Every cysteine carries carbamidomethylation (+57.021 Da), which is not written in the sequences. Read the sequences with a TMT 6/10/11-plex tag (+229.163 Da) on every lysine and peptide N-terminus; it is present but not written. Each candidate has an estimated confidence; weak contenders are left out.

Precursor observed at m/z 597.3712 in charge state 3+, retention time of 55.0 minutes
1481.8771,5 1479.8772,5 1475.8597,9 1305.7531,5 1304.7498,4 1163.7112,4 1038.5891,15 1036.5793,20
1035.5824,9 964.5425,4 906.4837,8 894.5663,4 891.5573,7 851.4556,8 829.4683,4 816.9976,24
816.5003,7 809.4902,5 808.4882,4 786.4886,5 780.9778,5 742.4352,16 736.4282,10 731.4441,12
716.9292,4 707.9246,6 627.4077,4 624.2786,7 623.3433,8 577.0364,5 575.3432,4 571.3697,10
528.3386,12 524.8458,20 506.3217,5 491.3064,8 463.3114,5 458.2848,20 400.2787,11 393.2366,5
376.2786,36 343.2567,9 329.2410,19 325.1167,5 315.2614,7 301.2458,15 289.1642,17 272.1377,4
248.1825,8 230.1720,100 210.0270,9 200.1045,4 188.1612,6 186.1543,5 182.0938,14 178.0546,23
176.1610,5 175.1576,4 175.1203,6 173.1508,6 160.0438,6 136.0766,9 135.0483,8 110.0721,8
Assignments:
- 230.1720: tag ion
- 301.2458: a(1)
- 329.2410: b(1)
- 376.2786: y(1)
- 400.2787: b(2)
- 491.3064: y(2)
- 524.8458: y(5)²⁺
- 528.3386: b(3)
- 627.4077: b(4)
- 707.9246: b(9)²⁺
- 731.4441: y(9)²⁺
- 742.4352: b(5)
- 829.4683: b(6)
- 1163.7112: y(6)
Best hit: VAQVDSLKDK - high
Formula: C71[13C]12H143N16[15N]3O23; Monoisotopic mass: 1789.0918 Da; Precursor error: -0.0 ppm; Explained intensity: 40%; Backbone bonds with an ion: 8 of 9; Organism: Homo sapiens; Observed mass: 1789.092 Da; Order not fixed by the main ion series: L7-K8

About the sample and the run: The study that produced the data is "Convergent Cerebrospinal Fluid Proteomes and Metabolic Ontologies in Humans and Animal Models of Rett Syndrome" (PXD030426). Species listed for the study: Homo sapiens and Rattus norvegicus. Proteins were cut into peptides with trypsin. The spectra come from Orbitrap Fusion Lumos, and fragmentation was by HCD.